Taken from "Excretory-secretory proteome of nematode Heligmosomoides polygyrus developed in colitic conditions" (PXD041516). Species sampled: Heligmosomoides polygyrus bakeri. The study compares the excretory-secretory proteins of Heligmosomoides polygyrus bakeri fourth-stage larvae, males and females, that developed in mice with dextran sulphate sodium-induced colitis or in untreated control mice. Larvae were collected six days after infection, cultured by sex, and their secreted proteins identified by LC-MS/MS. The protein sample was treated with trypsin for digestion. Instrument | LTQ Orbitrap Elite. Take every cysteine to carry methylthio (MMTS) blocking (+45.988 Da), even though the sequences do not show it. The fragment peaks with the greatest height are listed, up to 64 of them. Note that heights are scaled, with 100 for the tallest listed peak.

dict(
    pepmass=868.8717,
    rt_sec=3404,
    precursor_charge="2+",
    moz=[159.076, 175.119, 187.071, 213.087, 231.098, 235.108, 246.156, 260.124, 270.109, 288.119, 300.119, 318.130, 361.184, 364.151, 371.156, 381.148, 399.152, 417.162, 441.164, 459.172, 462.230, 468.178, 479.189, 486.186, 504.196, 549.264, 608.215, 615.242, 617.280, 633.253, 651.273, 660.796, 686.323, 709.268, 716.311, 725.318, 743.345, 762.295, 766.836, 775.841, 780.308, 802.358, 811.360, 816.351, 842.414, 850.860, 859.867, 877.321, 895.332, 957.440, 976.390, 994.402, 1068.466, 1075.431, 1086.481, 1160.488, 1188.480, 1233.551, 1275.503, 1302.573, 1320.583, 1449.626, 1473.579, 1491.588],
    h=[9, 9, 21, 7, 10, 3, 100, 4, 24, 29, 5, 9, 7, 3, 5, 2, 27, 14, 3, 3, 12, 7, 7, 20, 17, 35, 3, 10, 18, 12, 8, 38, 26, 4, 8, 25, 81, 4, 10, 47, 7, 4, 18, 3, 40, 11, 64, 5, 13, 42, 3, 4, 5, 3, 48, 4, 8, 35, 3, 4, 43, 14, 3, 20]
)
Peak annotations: y1 = 175.119 | y2 = 246.156 | y3 = 361.184 | y4 = 462.230 | y5 = 549.264 | y6 = 686.323 | y7 = 743.345 | y8 = 842.414 | y9 = 957.440 | y10 = 1086.481 | y11 = 1233.551 | y11 2+ = 617.280 | y12 = 1320.583 | y12 2+ = 660.796 | y13 = 1449.626 | y13 2+ = 725.318 | y14 2+ = 775.841 | y15 2+ = 811.360 | b2 = 187.071 | b3 = 288.119 | b4 = 417.162 | b5 = 504.196 | b7 = 780.308 | b8 = 895.332 | b9 = 994.402 | b11 = 1188.480 | b12 = 1275.503 | b14 = 1491.588 | y10-H2O = 1068.466 | y12-H2O = 1302.573 | y13-H2O 2+ = 716.311 | y14-H2O 2+ = 766.836 | y15-H2O 2+ = 802.358 | b3-H2O = 270.109 | b4-H2O = 399.152 | b5-H2O = 486.186 | b6-H2O = 633.253 | b7-H2O = 762.295 | b8-H2O = 877.321 | b9-H2O = 976.390 | b14-H2O = 1473.579 | a2 = 159.076 | a3 = 260.124 | a11 = 1160.488 | parent-H2O 2+ = 859.867 | int TE-H2O = 213.087 | int TE = 231.098 | int SF = 235.108 | int TES-H2O = 300.119 | int TES = 318.130 | int ESF = 364.151
Top candidate: DATESFEDVGHSTDAR - almost certain, 99%
Modified residues: none | Calculated monoisotopic mass: 1735.7285 Da | Mass error: +0.2 ppm | Explained intensity: 94% | Cleavages seen: 15 of 15 | Source protein: Cytochrome b5 (HPBE_LOCUS849, A0A183F3V6) | Position in protein: 61-76 | Observed mass: 1735.729 Da | Order not fixed by the main ion series: none